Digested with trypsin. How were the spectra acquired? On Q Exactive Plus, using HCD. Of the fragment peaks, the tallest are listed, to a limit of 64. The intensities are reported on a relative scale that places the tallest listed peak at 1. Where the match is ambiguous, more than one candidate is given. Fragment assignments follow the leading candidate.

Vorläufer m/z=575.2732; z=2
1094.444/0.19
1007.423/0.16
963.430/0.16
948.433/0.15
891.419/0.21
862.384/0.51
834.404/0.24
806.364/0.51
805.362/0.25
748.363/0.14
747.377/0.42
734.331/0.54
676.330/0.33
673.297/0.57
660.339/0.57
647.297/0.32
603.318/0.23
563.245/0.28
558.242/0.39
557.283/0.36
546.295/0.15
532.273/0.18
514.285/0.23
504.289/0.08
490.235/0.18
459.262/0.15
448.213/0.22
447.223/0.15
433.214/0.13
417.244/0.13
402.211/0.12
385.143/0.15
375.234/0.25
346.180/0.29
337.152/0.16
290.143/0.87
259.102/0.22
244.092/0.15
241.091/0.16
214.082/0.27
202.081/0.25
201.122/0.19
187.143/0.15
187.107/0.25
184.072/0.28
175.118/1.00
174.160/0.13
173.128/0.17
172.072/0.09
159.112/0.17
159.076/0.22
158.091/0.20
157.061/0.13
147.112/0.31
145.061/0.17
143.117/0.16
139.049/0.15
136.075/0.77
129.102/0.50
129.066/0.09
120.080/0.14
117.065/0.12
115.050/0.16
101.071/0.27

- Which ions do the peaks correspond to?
  158.091 y(1)-17 | 159.112 a(2) | 175.118 y(1) | 187.107 b(2) | 417.244 y(3) | 532.273 y(4) | 647.297 y(5) | 734.331 y(6) | 805.362 y(7) | 862.384 y(8) | 963.430 y(9)

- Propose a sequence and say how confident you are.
  VSTGASN[+0.9840]DIER
Confidence: very strong

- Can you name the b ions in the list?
  b2.